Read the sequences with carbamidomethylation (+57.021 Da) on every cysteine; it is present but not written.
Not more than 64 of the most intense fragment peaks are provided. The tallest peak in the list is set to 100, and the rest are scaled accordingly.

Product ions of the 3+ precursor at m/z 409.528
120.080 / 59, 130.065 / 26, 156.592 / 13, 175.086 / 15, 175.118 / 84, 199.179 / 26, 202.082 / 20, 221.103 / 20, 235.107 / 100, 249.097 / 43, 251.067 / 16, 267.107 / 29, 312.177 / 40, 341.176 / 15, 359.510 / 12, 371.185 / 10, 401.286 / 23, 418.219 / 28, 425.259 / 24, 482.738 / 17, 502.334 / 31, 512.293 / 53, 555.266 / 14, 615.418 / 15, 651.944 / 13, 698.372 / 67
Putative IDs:
1. DFEHWSIHR | 0.99
Modified residues: none; Elemental formula: C56H75N17O15; Intensity explained: 72%; Backbone bonds with an ion: 8 of 8; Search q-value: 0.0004; Protein: ATP synthase subunit beta (atpD, A0R200); Protein positions: 114-122; Protein's organism: Mycolicibacterium smegmatis
Explained peaks: 120.08 = Imm-F, 156.59 = y2^2, 175.12 = y1, 235.11 = a2, 249.10 = int(EH-H2O), 267.11 = int(EH), 312.18 = y2, 341.18 = y5-NH3^2, 371.19 = y8^3, 418.22 = y6^2, 425.26 = y3, 482.74 = y7^2, 512.29 = y4, 698.37 = y5

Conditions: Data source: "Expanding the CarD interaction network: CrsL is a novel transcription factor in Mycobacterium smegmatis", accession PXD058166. Species: Mycolicibacterium smegmatis. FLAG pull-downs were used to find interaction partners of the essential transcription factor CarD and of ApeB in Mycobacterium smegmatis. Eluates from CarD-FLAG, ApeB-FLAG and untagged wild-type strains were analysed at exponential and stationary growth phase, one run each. Sample conditions: material: cells; genotype: wild type (untagged); time: stationary phase (24 h); medium: Middlebrook 7H9 with 0.2% glycerol and 0.05% Tween 80; extract: anti-FLAG immunoprecipitation eluate. The sample was digested using trypsin. Instrument: Orbitrap Fusion Lumos; fragmentation: HCD.